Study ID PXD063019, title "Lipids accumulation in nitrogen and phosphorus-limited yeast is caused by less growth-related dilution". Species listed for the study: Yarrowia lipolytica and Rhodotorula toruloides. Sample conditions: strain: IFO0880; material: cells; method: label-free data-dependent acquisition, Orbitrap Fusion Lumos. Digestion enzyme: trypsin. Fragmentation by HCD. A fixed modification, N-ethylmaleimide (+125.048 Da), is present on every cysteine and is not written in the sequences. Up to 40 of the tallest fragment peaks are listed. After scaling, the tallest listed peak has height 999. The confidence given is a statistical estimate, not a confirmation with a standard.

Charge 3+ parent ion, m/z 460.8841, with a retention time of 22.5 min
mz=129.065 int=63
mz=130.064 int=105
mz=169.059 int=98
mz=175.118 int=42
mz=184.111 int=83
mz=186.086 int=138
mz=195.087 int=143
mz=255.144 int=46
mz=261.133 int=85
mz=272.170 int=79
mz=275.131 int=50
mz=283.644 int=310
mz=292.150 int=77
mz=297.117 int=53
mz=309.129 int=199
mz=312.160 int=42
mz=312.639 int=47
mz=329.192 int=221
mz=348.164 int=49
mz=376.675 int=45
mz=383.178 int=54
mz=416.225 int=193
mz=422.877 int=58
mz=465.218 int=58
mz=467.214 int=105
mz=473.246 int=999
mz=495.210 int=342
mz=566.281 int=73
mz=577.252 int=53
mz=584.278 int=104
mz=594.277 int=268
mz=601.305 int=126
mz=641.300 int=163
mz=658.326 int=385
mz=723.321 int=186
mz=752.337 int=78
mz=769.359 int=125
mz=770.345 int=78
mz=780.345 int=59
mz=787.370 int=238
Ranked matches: {"GHNWVEGQGSGPR": "99%"}
Modifications: none; Molecular formula: C58H85N21O19; Calculated mass: 1379.6331 Da; Mass error: -1.9 ppm; Share of listed intensity explained: 78%; Bond coverage: 11 of 12; Precursor neutral mass: 1379.630 Da
Interpreted peaks:
mz=129.065 int=63 unknown
mz=130.064 int=105 unknown
mz=169.059 int=98 unknown
mz=175.118 int=42 y1+
mz=184.111 int=83 unknown
mz=186.086 int=138 int GQ
mz=195.087 int=143 b2+
mz=255.144 int=46 y2-NH3+
mz=261.133 int=85 unknown
mz=272.170 int=79 y2+
mz=275.131 int=50 unknown
mz=283.644 int=310 unknown
mz=292.150 int=77 y6-H2O++
mz=297.117 int=53 unknown
mz=309.129 int=199 b3+
mz=312.160 int=42 unknown
mz=312.639 int=47 unknown
mz=329.192 int=221 y3+
mz=348.164 int=49 unknown
mz=376.675 int=45 unknown
mz=383.178 int=54 unknown
mz=416.225 int=193 y4+
mz=422.877 int=58 unknown
mz=465.218 int=58 unknown
mz=467.214 int=105 a4+
mz=473.246 int=999 y5+
mz=495.210 int=342 b4+
mz=566.281 int=73 a5+
mz=577.252 int=53 b5-NH3+
mz=584.278 int=104 y6-NH3+
mz=594.277 int=268 b5+
mz=601.305 int=126 y6+
mz=641.300 int=163 y7-NH3+
mz=658.326 int=385 y7+
mz=723.321 int=186 b6+
mz=752.337 int=78 unknown
mz=769.359 int=125 y8-H2O+
mz=770.345 int=78 y8-NH3+
mz=780.345 int=59 b7+
mz=787.370 int=238 y8+